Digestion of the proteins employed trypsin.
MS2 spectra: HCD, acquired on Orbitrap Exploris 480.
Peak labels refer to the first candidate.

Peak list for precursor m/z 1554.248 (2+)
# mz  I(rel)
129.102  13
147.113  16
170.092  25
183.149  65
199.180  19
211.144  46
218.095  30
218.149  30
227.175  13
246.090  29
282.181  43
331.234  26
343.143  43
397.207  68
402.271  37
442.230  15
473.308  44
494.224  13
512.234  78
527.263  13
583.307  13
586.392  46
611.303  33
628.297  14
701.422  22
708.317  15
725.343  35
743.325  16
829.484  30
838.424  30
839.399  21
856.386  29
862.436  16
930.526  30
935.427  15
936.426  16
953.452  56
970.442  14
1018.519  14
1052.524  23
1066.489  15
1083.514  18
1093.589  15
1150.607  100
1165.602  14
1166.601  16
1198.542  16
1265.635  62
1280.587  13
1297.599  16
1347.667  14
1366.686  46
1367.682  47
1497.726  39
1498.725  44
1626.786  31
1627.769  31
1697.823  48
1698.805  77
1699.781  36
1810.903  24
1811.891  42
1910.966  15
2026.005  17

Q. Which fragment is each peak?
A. 147.113 -> y1 +K, 218.149 -> y2 +A, 331.234 -> y3 +L, 402.271 -> y4 +A, 473.308 -> y5 +A, 586.392 -> y6 +I, 701.422 -> y7 +D, 829.484 -> y9 +GA, 930.526 -> y10 +T, 1093.589 -> y11 +Y, 1150.607 -> y12 +G, 1265.635 -> y13 +N[Deamidated], 1366.686 -> y14 +T, 1497.726 -> y15 +M, 1810.903 -> y18 +IAE, 246.090 -> b2 +NM, 343.143 -> b3 +P, 527.263 -> b5 +LA, 856.386 -> b8 +DDV, 1083.514 -> b10 +NL, 1198.542 -> b11 +D, 1297.599 -> b12 +V, 129.102 -> y1-H2O, 1066.489 -> b10-NH3, 1280.587 -> b12-NH3, 218.095 -> a2, 183.149 -> int PL-CO, 211.144 -> int PL, 282.181 -> int PLA, 397.207 -> int PLAD, 442.230 -> int DVNL, 512.234 -> int PLADD, 611.303 -> int PLADDV, 1367.682 -> y14 M+1, 1498.725 -> y15 M+1, 1811.891 -> y18 M+1

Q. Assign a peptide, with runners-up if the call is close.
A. {"NMPLADDVNLDVIAEMTN[Deamidated]GYTGADIAALAK": "99%"}

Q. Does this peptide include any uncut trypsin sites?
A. There are none.

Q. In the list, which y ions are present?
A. y1, y2, y3, y4, y5, y6, y7, y9, y10, y11, y12, y13, y14, y15 and y18.

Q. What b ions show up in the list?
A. b2, b3, b5, b8, b10, b11 and b12.